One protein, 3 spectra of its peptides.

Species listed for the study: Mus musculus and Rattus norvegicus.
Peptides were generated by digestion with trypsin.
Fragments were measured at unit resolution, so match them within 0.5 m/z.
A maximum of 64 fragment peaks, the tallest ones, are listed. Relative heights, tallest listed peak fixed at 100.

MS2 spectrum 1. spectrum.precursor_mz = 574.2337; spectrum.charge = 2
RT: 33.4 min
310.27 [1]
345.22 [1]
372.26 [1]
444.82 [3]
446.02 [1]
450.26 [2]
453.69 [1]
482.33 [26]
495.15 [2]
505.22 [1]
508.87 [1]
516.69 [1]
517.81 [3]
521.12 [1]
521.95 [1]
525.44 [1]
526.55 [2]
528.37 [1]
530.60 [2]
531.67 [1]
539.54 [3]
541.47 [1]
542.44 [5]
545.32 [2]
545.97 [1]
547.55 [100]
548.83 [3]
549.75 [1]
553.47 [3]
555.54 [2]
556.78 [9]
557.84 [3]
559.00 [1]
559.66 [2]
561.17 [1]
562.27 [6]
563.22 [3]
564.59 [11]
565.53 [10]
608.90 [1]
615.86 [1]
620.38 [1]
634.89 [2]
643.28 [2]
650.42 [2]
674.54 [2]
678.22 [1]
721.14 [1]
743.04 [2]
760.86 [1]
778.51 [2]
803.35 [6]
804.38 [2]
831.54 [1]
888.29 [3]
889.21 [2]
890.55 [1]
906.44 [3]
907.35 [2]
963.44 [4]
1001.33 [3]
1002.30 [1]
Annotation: 803.35 is y6 | 963.44 is y7 | 482.33 is y7²⁺ | 517.81 is y8²⁺ | 1001.33 is b8 | 804.38 is y6+i | 1002.30 is b8+i
Best candidate: LAC[Carbamidomethyl]C[Carbamidomethyl]DM[Oxidation]AYK
Probability: 99%
Alternatives: none in contention

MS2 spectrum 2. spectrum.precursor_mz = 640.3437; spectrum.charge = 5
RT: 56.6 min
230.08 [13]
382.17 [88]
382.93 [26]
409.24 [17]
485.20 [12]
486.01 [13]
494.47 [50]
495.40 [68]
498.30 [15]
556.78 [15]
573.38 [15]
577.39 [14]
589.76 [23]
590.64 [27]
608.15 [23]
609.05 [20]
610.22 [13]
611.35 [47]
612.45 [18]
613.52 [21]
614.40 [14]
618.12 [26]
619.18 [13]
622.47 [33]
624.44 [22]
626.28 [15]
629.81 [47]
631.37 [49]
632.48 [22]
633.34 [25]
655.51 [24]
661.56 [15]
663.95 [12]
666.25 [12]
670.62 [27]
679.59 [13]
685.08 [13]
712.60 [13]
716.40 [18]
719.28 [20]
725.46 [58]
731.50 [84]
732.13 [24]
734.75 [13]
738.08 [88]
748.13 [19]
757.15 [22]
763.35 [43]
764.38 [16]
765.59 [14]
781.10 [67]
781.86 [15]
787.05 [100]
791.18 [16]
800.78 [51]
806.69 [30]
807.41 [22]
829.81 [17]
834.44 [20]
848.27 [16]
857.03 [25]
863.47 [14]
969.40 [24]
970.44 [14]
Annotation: 409.24 is y3 | 666.25 is y6 | 763.35 is y7 | 382.17 is y7²⁺ | 495.40 is y9²⁺ | 791.18 is y15²⁺ | 834.44 is y16²⁺ | 738.08 is y22³⁺ | 787.05 is y23³⁺ | 498.30 is b4 | 611.35 is b5 | 494.47 is b8²⁺ | 573.38 is b10²⁺ | 716.40 is b13²⁺ | 612.45 is b5+i | 764.38 is y7+i
Best candidate: RDILITQM[Oxidation]GTAQSVSLKPGPVPEPGAEPHR
Probability: 90%
Alternatives: none in contention

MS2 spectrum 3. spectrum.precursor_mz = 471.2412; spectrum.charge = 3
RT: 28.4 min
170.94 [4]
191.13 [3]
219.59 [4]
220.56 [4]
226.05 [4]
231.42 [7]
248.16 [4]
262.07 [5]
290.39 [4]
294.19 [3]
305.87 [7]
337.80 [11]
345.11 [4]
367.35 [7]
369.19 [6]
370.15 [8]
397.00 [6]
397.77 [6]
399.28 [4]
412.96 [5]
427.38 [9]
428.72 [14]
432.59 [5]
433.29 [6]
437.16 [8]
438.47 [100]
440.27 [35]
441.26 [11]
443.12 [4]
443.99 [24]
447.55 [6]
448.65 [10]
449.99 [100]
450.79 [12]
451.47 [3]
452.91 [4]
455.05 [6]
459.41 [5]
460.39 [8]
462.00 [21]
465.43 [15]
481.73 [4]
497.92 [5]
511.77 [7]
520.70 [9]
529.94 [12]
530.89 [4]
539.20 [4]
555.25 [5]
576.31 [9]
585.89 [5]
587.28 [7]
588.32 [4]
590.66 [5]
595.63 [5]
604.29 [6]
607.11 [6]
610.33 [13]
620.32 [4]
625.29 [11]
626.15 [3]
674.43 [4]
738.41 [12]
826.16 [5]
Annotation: 369.19 is y3 | 440.27 is y4 | 587.28 is y5 | 337.80 is y6²⁺ | 529.94 is y10²⁺ | 625.29 is b7 | 738.41 is b8 | 433.29 is b5-H2O | 610.33 is b13-H2O²⁺ | 428.72 is y8-H2O²⁺ or y12³⁺ | 465.43 is parent-H2O³⁺ | 441.26 is y4+i | 626.15 is b7+i
Best candidate: AGPKPSSLSM[Oxidation]AHGR
Probability: 99%
Alternatives: none in contention

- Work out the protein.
  Protein bassoon (Bsn, O88778, Rattus norvegicus).